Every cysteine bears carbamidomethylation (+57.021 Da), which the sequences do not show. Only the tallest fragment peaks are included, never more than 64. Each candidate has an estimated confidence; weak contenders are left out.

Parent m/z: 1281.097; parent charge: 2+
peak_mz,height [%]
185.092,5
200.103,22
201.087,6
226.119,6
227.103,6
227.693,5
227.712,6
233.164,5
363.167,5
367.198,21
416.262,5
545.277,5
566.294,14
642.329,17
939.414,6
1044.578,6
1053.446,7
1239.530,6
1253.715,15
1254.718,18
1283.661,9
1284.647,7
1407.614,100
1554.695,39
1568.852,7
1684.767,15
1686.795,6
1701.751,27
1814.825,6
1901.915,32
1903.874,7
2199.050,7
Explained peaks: int. PS = 185.092 | b2 = 200.103 | b3 = 363.167 | y4 = 566.294 | b6-H2O = 642.329 | y7 = 939.414 | y8 = 1053.446 | y9 = 1239.530 | y11 = 1407.614 | y12 = 1554.695 | y13 = 1701.751 | y14 = 1814.825 | y18 = 2199.050
Ranked matches:
1. AQYPSISLFFPAWNEEDYVER (90%)
PTMs: none
Elemental formula: C120H165N27O36
Monoisotopic mass: 2560.1911 Da
Bonds covered: 10 of 20
Species: Myxococcus xanthus
Measured neutral mass: 2560.179 Da
Residues the ladder does not order: A1-Q2, P4-S7, P11-A12, E15-D17, Y18-R21

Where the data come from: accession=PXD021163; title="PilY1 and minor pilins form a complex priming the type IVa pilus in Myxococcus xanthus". The sample material stems from Myxococcus xanthus DK 1622. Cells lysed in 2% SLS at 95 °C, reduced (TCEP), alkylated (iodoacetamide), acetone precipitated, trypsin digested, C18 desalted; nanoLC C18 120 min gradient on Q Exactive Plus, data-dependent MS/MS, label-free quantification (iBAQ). Recorded for this sample: strain: DK1622 derivative. For digestion, trypsin was used.